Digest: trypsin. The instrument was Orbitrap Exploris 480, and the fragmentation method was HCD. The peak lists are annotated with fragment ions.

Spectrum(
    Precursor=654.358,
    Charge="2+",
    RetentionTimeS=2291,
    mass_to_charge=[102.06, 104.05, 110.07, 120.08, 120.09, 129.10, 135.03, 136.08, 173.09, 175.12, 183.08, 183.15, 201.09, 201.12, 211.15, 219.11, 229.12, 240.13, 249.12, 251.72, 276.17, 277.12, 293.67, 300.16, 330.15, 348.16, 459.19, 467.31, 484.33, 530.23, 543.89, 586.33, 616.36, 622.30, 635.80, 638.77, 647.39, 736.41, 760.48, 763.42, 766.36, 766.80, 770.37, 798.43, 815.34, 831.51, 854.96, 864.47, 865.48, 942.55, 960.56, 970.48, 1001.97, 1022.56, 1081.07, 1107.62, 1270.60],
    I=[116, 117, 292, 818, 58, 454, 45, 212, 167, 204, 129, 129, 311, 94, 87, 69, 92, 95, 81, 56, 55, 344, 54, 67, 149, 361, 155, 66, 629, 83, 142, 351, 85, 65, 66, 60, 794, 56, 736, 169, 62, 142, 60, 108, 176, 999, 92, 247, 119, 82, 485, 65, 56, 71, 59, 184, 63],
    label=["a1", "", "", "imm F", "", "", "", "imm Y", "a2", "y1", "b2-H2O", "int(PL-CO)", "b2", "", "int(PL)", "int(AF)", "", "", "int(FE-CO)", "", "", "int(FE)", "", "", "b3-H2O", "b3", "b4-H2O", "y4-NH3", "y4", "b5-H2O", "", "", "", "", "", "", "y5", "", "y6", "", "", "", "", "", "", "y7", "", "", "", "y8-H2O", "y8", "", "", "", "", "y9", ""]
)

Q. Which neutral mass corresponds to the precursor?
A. 1306.701 Da, the result of (m/z minus 1.00728) times 2.

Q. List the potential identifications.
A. EAFEALYPLVR (confidence 0.99)

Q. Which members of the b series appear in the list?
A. b2 and b3.

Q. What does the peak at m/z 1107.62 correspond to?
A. Ion: y9. m/z: 1107.62. Corresponds to the last 9 residues (FEALYPLVR), charge 1+.

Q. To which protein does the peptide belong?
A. Predicted oxidoreductase, contains short-chain dehydrogenase (SDR) and DUF2520 domains (SAMN02745219_01070, A0A1M6DZC1, Desulfofundulus thermosubterraneus), residues 204 to 214.